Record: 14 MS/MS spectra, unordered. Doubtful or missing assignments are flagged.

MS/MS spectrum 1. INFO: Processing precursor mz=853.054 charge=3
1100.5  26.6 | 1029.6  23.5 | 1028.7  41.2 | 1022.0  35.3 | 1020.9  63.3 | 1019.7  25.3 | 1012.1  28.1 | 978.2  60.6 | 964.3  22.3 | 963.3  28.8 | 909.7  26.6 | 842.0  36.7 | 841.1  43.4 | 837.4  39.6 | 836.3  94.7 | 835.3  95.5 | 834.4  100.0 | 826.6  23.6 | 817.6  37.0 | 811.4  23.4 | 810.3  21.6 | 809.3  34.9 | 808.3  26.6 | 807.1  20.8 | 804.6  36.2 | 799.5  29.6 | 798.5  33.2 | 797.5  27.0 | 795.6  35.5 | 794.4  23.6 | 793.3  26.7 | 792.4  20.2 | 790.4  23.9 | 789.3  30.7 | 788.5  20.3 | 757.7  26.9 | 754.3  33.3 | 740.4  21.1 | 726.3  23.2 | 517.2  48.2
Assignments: 517.2 [y5]; 740.4 [b7]; 757.7 [y21 3+]; 793.3 [b8-H2O]; 804.6 [b23 3+]; 811.4 [b8]; 826.6 [b16 2+]; 909.7 [y17 2+]; 963.3 [y9]; 964.3 [y9 13C]; 978.2 [y18 2+]; 1012.1 [b19-H2O 2+]; 1019.7 [y19-H2O 2+]; 1020.9 [b19 2+]; 1028.7 [y19 2+]; 1100.5 [y10]
Candidates, best first: {"ATDTLTHATAHAHEHGHHDAGQNK": "90%"}
Chemical formula: C105H157N39O37 | Cleavages seen: 10 of 23

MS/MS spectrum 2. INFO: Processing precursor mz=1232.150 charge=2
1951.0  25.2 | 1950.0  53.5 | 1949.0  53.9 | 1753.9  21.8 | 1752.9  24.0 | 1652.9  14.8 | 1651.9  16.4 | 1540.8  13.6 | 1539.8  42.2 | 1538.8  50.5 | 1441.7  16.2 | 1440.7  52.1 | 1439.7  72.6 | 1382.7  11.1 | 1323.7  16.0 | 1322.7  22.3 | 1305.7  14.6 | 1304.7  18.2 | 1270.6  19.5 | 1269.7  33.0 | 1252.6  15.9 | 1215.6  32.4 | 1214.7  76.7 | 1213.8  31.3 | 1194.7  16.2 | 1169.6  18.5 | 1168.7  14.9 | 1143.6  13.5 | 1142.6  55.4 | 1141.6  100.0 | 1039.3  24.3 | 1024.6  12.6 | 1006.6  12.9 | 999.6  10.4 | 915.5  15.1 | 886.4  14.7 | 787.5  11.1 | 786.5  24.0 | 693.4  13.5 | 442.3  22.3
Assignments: 442.3 [y4]; 693.4 [b6-H2O]; 786.5 [y8]; 787.5 [y8 13C]; 915.5 [y9]; 1006.6 [b9-H2O]; 1024.6 [b9]; 1039.3 [y20 2+]; 1141.6 [y11]; 1142.6 [y11 13C]; 1194.7 [b11]; 1252.6 [y12-NH3]; 1269.7 [y12]; 1270.6 [y12 13C]; 1304.7 [b12-H2O]; 1322.7 [b12]; 1323.7 [b12 13C]; 1382.7 [y13]; 1439.7 [y14]; 1440.7 [y14 13C]; 1538.8 [y15]; 1539.8 [y15 13C]; 1651.9 [y16]; 1652.9 [y16 13C]; 1752.9 [y17]; 1753.9 [y17 13C]; 1949.0 [y19]; 1950.0 [y19 13C]
Candidates, best first: {"EQEKPVTIVGLQPEEGSSIPGIR": "99%"}
Chemical formula: C107H179N29O37 | Cleavages seen: 12 of 22

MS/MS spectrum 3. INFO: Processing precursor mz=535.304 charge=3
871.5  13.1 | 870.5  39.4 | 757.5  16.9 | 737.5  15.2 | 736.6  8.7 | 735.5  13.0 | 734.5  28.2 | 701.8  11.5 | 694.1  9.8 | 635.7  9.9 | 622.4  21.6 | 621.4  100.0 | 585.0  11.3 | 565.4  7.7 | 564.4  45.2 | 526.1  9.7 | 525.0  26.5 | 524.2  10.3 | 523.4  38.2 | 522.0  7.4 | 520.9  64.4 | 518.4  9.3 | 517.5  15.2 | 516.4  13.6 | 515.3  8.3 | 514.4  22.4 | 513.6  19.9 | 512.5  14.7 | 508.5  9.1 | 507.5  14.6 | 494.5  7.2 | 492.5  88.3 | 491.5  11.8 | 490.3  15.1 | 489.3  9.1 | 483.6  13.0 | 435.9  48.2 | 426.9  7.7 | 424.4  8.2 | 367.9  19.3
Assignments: 367.9 [y8 2+]; 424.4 [y9 2+]; 426.9 [b8-H2O 2+]; 435.9 [b8 2+]; 490.3 [y5-NH3]; 492.5 [b9 2+]; 520.9 [b10 2+]; 564.4 [y6]; 565.4 [y6 13C]; 585.0 [b12 2+]; 621.4 [y7]; 622.4 [y7 13C]; 635.7 [b13 2+]; 734.5 [y8]; 735.5 [y8 13C]; 757.5 [b7]; 870.5 [b8]; 871.5 [b8 13C]
Candidates, best first: {"QGFTIPLLIGGATTSK": "45%", "QGFTLPLLIGGATTSK": "45%"}

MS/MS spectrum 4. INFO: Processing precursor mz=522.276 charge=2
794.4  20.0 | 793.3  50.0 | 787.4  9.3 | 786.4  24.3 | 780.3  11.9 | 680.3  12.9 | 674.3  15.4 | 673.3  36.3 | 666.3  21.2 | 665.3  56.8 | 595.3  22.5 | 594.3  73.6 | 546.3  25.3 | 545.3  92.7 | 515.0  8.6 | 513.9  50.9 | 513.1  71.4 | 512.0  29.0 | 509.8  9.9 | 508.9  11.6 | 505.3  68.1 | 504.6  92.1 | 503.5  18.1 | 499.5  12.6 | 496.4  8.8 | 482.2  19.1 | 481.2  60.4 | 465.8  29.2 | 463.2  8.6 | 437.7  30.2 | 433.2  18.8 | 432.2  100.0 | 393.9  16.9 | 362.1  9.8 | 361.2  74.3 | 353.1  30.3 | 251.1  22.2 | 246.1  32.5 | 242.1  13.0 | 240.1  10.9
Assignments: 240.1 [b2-H2O]; 246.1 [y2]; 353.1 [b3-H2O]; 361.2 [y3]; 362.1 [y3 13C]; 393.9 [y7 2+]; 432.2 [y4]; 433.2 [y4 13C]; 481.2 [b4-H2O]; 513.1 [precursor-H2O 2+]; 545.3 [y5]; 546.3 [y5 13C]; 594.3 [b5-H2O]; 665.3 [b6-H2O]; 673.3 [y6]; 674.3 [y6 13C]; 780.3 [b7-H2O]; 786.4 [y7]; 787.4 [y7 13C]
Candidates, best first: {"EQLQLADAR": "99%"}
Chemical formula: C43H74N14O16 | Cleavages seen: 6 of 8

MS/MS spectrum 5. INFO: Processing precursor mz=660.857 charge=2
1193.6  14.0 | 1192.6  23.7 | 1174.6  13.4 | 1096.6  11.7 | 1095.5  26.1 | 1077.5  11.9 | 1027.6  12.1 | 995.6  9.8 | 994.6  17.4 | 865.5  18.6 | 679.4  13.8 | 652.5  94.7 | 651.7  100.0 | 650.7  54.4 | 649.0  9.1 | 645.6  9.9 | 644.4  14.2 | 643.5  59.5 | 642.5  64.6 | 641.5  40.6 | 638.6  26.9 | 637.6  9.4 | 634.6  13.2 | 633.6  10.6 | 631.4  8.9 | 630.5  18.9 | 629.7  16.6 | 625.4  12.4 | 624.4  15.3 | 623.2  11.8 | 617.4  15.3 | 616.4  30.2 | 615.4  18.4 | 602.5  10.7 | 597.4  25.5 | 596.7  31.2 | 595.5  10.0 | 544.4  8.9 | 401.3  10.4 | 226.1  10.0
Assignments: 226.1 [b2]; 596.7 [y11 2+]; 624.4 [b6-H2O]; 642.5 [b6]; 651.7 [precursor-H2O 2+]; 679.4 [y6]; 865.5 [y8]; 994.6 [y9]; 995.6 [y9 13C]; 1027.6 [b10]; 1077.5 [y10-H2O]; 1095.5 [y10]; 1096.6 [y10 13C]; 1174.6 [b11]; 1192.6 [y11]; 1193.6 [y11 13C]
Candidates, best first: {"KPTESVSLNAFK": "99%"}
Chemical formula: C59H97N15O19 | Cleavages seen: 7 of 11

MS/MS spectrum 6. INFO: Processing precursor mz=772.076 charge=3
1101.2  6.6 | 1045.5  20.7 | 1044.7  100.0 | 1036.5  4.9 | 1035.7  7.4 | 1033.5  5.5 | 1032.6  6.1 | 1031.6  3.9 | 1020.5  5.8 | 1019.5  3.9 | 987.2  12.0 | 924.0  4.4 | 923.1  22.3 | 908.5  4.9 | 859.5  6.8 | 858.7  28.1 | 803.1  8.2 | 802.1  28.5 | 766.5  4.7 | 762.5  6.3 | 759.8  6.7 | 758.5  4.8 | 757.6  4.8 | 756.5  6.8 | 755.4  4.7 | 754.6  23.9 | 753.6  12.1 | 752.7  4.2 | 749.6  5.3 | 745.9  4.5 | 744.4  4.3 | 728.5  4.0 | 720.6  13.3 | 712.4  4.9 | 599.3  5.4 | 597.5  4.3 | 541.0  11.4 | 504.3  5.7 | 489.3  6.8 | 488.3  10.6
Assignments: 541.0 [y10 2+]; 597.5 [y11 2+]; 599.3 [b5]; 712.4 [b6]; 720.6 [y13 2+]; 766.5 [y7]; 802.1 [y14 2+]; 858.7 [y15 2+]; 908.5 [b16 2+]; 923.1 [y16 2+]; 987.2 [y17 2+]; 1044.7 [y18 2+]; 1101.2 [y19 2+]
Candidates, best first: {"IIDQELYDMLSARPLGVQPR": "99%"}
Chemical formula: C102H168N28O31S | Cleavages seen: 11 of 19

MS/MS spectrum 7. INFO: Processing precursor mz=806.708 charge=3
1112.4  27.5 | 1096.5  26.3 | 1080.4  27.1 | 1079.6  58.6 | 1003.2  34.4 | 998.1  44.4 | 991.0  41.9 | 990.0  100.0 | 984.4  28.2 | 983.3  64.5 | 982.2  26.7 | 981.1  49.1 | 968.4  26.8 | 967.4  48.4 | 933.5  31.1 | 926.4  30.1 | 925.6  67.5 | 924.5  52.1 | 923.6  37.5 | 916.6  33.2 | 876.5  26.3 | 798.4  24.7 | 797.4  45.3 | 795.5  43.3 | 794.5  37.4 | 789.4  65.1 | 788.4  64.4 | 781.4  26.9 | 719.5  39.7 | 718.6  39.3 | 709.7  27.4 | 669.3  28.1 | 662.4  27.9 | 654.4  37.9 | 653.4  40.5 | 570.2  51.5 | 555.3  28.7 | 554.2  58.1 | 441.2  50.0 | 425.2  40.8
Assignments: 441.2 [y3]; 570.2 [y4]; 718.6 [b12 2+]; 719.5 [y12 2+]; 781.4 [y6-NH3]
Candidates, best first: {"M(+15.99)HGDVDM(+15.99)YEVVKAIVEEEHR": "50%", "HGAC(+57.02)FGFDPNAYFGTMIRLDK with an M+1 precursor": "15%"}

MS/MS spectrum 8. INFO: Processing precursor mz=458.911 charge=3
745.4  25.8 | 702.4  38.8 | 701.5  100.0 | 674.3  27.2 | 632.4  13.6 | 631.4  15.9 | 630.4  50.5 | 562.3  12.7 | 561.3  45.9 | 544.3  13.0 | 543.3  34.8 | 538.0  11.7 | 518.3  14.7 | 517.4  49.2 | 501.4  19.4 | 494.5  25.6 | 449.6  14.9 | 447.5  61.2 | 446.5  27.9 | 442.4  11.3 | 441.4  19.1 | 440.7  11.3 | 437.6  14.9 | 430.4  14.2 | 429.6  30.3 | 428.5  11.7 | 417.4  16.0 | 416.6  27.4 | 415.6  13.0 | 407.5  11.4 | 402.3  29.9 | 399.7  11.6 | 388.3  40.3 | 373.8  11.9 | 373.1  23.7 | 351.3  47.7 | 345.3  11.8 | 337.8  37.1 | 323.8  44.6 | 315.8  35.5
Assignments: 315.8 [y6 2+]; 337.8 [b6 2+]; 351.3 [y7 2+]; 388.3 [y4]; 429.6 [b8 2+]; 494.5 [b9 2+]; 517.4 [y5]; 518.3 [y5 13C]; 538.0 [y10 2+]; 543.3 [b5-H2O]; 544.3 [b5-H2O 13C]; 561.3 [b5]; 562.3 [b5 13C]; 630.4 [y6]; 631.4 [y6 13C]; 674.3 [b6]; 701.5 [y7]; 702.4 [y7 13C]; 745.4 [b7]
Candidates, best first: {"GDQYPIALEGALK": "99%"}
Chemical formula: C62H99N15O20 | Cleavages seen: 6 of 12

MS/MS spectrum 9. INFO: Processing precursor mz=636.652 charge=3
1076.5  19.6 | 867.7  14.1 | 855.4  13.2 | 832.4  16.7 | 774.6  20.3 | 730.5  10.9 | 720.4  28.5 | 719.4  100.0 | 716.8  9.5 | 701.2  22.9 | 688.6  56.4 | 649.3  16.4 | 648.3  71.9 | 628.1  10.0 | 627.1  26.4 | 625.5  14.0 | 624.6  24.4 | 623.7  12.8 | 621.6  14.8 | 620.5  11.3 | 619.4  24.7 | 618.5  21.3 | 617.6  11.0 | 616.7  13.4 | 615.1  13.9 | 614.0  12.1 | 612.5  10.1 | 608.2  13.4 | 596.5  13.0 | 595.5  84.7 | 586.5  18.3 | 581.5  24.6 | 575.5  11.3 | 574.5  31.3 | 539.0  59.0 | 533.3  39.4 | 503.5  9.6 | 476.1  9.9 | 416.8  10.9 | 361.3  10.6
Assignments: 361.3 [y3]; 416.8 [y8 2+]; 476.1 [y4]; 503.5 [b9 2+]; 533.3 [y5]; 539.0 [b10 2+]; 586.5 [b11-H2O 2+]; 595.5 [b11 2+]; 648.3 [y6]; 649.3 [y6 13C]; 688.6 [b13 2+]; 716.8 [b14 2+]; 719.4 [y7]; 720.4 [y7 13C]; 774.6 [b15 2+]; 832.4 [y8]; 867.7 [b17 2+]; 1076.5 [b10]
Candidates, best first: {"LDLHQAIVDAIADGDGER": "90%"}
Chemical formula: C80H130N24O30 | Cleavages seen: 8 of 17

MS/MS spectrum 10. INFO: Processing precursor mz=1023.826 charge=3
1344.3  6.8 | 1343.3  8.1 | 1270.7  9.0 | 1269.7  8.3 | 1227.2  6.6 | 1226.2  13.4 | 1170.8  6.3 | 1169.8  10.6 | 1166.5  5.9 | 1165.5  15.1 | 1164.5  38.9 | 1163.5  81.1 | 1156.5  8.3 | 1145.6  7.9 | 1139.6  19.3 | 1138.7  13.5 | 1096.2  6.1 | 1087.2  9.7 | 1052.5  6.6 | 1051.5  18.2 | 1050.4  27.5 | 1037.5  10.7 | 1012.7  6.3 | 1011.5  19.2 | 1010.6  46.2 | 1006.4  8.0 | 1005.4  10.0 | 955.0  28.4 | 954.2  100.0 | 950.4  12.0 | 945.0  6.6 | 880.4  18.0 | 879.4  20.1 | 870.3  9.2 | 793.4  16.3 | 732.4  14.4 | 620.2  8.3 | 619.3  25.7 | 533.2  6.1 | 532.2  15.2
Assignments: 532.2 [y4]; 533.2 [y4 13C]; 619.3 [y5]; 620.2 [y5 13C]; 732.4 [y6]; 793.4 [b6]; 870.3 [y16 2+]; 879.4 [y7]; 945.0 [y18-H2O 2+]; 950.4 [y8]; 954.2 [y18 2+]; 1010.6 [y19 2+]; 1037.5 [y9]; 1050.4 [b9]; 1051.5 [b9 13C]; 1138.7 [y10 or y22 2+]; 1145.6 [b10-H2O]; 1163.5 [b10]; 1164.5 [b10 13C]; 1169.8 [b22 2+]; 1226.2 [b23 2+]; 1269.7 [b24 2+]
Candidates, best first: {"YQC(+57.02)DLISGLLPADAADDLTSAFISDLER": "90%"}
Chemical formula: C133H209N33O48S | Cleavages seen: 10 of 27

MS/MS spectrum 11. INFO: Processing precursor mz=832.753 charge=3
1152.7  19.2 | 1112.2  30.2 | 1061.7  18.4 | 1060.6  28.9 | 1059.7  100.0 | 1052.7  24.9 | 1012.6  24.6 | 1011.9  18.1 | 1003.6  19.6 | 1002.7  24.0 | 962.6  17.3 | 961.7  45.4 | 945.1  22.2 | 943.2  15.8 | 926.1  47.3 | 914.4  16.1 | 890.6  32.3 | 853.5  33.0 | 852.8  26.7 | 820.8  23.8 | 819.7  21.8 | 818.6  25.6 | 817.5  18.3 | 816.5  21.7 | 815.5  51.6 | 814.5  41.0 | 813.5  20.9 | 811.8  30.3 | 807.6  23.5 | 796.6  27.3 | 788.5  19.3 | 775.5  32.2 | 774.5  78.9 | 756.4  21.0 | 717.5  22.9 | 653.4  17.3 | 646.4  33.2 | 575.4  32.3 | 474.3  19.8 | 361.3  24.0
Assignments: 361.3 [y3]; 474.3 [y4]; 575.4 [y5]; 646.4 [y6]; 717.5 [y7]; 756.4 [y8-H2O]; 774.5 [y8]; 775.5 [y8 13C]; 796.6 [b14-H2O 2+]; 815.5 [b7]; 816.5 [b7 13C]; 890.6 [b16 2+]; 914.4 [b8]; 926.1 [b17 2+]; 961.7 [b18 2+]; 1052.7 [y20-H2O 2+]; 1059.7 [b20-H2O 2+]; 1112.2 [b21 2+]; 1152.7 [b22-H2O 2+]
Candidates, best first: {"FVQPNTQVYDLGC(+57.02)SLGAATLSVR": "90%"}
Chemical formula: C109H174N30O35S | Cleavages seen: 9 of 22

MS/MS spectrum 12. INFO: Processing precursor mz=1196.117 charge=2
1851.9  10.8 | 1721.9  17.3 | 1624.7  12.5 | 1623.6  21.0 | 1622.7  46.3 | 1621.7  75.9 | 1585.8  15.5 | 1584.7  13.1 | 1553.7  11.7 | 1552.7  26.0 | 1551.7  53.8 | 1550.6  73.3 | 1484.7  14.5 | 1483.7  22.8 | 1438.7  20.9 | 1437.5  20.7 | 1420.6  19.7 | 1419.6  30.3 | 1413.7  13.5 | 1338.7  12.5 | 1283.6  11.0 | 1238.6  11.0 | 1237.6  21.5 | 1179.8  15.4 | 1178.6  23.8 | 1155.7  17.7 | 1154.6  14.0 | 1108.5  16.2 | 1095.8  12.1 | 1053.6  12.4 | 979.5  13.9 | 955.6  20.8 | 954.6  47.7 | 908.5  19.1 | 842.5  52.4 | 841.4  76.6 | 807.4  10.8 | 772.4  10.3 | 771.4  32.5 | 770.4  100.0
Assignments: 770.4 [y7]; 771.4 [y7 13C]; 807.4 [b8]; 841.4 [y8]; 842.5 [y8 13C]; 908.5 [b9]; 954.6 [y9]; 955.6 [y9 13C]; 979.5 [b10]; 1053.6 [y10]; 1108.5 [b11]; 1154.6 [y11]; 1237.6 [b12]; 1238.6 [b12 13C]; 1283.6 [y12]; 1338.7 [b13]; 1419.6 [b14-H2O]; 1420.6 [b14-H2O 13C]; 1437.5 [b14]; 1438.7 [b14 13C]; 1483.7 [y14]; 1484.7 [y14 13C]; 1550.6 [b15]; 1551.7 [b15 13C]; 1584.7 [y15]; 1585.8 [y15 13C]; 1621.7 [b16]; 1622.7 [b16 13C]; 1721.9 [y16]
Candidates, best first: {"AEAAVVEHTAEETVIAPAQVVEK": "99%"}
Chemical formula: C104H171N27O37 | Cleavages seen: 10 of 22

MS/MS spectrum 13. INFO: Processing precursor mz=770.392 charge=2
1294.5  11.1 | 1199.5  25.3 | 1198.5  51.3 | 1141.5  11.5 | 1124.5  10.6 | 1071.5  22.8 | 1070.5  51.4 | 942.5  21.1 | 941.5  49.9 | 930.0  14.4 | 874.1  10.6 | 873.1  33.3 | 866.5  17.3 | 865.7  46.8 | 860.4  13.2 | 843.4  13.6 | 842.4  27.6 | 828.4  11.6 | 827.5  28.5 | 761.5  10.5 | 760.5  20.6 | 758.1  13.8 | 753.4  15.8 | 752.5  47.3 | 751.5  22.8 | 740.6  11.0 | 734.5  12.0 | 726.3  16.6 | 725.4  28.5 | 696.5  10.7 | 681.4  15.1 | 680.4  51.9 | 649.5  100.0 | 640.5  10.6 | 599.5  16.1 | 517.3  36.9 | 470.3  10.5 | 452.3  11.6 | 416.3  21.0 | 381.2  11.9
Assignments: 381.2 [b4-H2O]; 416.3 [y4]; 452.3 [b5-H2O]; 470.3 [b5]; 517.3 [y5]; 649.5 [y12 2+]; 680.4 [y6]; 681.4 [y6 13C]; 827.5 [y7]; 828.4 [y7 13C]; 842.4 [b8-H2O]; 860.4 [b8]; 941.5 [y8]; 942.5 [y8 13C]; 1070.5 [y9]; 1071.5 [y9 13C]; 1124.5 [b10]; 1141.5 [y10]; 1198.5 [y11]; 1199.5 [y11 13C]; 1294.5 [b12]
Candidates, best first: {"ELVGAENFYTGIAR": "99%"}
Chemical formula: C69H106N18O22 | Cleavages seen: 10 of 13

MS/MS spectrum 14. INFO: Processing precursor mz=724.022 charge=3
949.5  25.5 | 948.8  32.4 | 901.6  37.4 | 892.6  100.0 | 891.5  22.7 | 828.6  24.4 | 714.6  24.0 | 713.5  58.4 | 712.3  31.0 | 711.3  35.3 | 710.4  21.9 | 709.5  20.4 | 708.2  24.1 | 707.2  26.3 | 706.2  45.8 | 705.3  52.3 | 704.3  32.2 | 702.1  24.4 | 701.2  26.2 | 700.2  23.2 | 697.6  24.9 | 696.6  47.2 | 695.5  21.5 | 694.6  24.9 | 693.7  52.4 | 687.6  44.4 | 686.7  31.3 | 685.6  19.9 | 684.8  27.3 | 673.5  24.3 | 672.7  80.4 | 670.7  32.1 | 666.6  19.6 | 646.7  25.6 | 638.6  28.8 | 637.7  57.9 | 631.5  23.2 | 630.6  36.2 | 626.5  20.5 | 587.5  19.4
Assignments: 626.5 [b7]; 713.5 [b8]; 714.6 [b8 13C]; 891.5 [y8]; 901.6 [y18 2+]
Candidates, best first: {"AAILGAESFGFGTGPM(+15.99)VALGC(+57.02)K": "60%"}

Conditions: The sample was digested using trypsin. The instrument in this experiment was LTQ Orbitrap Velos. Fragments were measured at unit resolution, so match them within 0.5 m/z.